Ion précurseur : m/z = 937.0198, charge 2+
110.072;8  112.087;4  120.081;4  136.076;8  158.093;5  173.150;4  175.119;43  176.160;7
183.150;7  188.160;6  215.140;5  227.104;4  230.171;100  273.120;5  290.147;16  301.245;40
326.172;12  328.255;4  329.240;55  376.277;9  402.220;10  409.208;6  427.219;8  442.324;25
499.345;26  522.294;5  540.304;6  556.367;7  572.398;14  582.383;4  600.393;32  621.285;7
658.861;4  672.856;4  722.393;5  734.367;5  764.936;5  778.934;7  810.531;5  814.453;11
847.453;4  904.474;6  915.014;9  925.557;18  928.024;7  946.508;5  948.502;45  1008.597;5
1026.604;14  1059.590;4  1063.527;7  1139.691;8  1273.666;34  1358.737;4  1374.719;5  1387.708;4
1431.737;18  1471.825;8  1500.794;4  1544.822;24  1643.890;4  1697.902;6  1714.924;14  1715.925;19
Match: [+229.1629]-VLGTPIDTIITTEDR [0.99]
Modifications: a TMT 6/10/11-plex tag on the N-terminus; Calculated monoisotopic mass: 1872.0407 Da; Explained intensity: 74%; Protein: Multifunctional protein URA2 (URA2, P07259); Organism: Saccharomyces cerevisiae
Marked peaks:
112.09: R-NH3 immonium
158.09: y1-NH3+
175.12: y1+
215.14: TI internal
230.17: cleaved tag
273.12: y2-NH3+
290.15: y2+
301.25: a1+
326.17: PID internal
329.24: b1+
427.22: TPID internal
442.32: b2+
499.35: b3+
540.30: PIDTI internal
572.40: a4+
582.38: b4-H2O+
600.39: b4+
621.29: y5+
734.37: y6+
810.53: b6+
847.45: y7+
925.56: b7+
928.02: prec-H2O++
948.50: y8+
1008.60: b8-H2O+
1026.60: b8+
1063.53: y9+
1139.69: b9+
1273.67: y11+
1374.72: y12+
1431.74: y13+
1544.82: y14+

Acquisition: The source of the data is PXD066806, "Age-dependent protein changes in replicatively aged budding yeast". The analysed material came from Saccharomyces cerevisiae. The study asks which nuclear proteins change in abundance in the earliest stages of replicative aging in budding yeast. Nuclei from young daughter cells (about 0-2 generations) and moderately aged mother cells (about 6-7 generations) from mini-chemostat aging devices were compared by TMT proteomics, with 5 biological replicates per group multiplexed together. Sample conditions: strain: BY4743 (diploid); material: isolated nuclei. The digestion used trypsin. The spectra were recorded on Q Exactive.